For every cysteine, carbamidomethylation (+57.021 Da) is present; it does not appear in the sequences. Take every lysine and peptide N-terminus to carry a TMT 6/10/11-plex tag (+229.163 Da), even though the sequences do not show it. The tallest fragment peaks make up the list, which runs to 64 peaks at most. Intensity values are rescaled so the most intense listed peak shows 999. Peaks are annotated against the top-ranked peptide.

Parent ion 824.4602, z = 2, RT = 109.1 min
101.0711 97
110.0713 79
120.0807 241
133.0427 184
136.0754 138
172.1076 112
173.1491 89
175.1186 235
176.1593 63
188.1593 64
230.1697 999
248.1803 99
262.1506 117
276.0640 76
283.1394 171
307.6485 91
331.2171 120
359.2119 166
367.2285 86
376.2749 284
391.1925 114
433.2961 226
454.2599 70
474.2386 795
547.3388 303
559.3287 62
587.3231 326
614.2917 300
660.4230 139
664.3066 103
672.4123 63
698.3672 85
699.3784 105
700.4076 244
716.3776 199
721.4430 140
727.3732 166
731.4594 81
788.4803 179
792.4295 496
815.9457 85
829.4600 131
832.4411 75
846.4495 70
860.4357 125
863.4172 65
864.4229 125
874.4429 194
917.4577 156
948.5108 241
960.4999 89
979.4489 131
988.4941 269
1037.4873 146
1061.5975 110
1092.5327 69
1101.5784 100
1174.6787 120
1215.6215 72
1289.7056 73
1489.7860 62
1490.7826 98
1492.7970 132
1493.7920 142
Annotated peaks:
376.2749 → y1 +K
433.2961 → y2 +G
547.3388 → y3 +N
660.4230 → y4 +I
731.4594 → y5 +A
788.4803 → y6 +G
948.5108 → y7 +C
1061.5975 → y8 +L
1174.6787 → y9 +L
1289.7056 → y10 +D
359.2119 → b1 +E
474.2386 → b2 +D
587.3231 → b3 +L
700.4076 → b4 +L
860.4357 → b5 +C
917.4577 → b6 +G
988.4941 → b7 +A
1101.5784 → b8 +I
1215.6215 → b9 +N
331.2171 → a1
559.3287 → a3
672.4123 → a4
832.4411 → a5
960.4999 → a7
815.9457 → p-NH3++
133.0427 → Imm-C(cam)
230.1697 → whole tag
Sequence: EDLLCGAINGK (0.99)
Modifications: only the fixed ones
Precursor mass error: -0.5 ppm
Matched intensity: 54%
Bond coverage: 10 of 10
Protein match: Cation-independent mannose-6-phosphate receptor (Igf2r, Q07113)
Organism: Mus musculus

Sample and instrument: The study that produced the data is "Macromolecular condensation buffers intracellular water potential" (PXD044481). The sample originates from Mus musculus. The sample: material: primary lung fibroblasts; tmt channels: control, hypoosmotic, hyperosmotic, low temperature, high temperature (duplicates) mixed in one run. The peptides come from proteins digested with trypsin. For these measurements the instrument was Q Exactive and fragmentation was done by HCD.